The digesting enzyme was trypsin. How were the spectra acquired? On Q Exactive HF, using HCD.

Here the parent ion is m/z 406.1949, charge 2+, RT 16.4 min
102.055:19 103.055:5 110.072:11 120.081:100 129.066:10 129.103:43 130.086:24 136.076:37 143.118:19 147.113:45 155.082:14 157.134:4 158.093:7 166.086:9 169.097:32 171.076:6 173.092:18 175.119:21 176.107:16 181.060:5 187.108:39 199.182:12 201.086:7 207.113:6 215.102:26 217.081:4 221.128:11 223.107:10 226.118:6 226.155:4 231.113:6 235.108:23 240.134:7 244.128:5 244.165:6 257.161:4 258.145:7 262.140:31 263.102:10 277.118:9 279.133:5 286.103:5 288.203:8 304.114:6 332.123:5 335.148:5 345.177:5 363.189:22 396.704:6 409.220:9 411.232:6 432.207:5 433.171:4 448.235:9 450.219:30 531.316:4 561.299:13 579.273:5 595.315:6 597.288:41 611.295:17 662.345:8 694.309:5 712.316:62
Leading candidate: VDFSTDK
Estimated confidence: 99%
Molecular formula: C35H54N8O14
Monoisotopic mass: 810.3759 Da
Precursor mass error: -0.9 ppm
Share of listed intensity explained: 56%
Fragment matches:
120.081,F immonium
129.103,y1-H2O
130.086,y1-NH3
147.113,y1
187.108,a2
207.113,FS-CO internal
215.102,b2
217.081,TD internal
235.108,FS internal
244.128,y2-H2O
262.140,y2
263.102,DF internal
286.103,STD-H2O internal
304.114,STD internal
345.177,y3-H2O
363.189,y3
432.207,y4-H2O
450.219,y4
579.273,y5-H2O
597.288,y5
694.309,y6-H2O
712.316,y6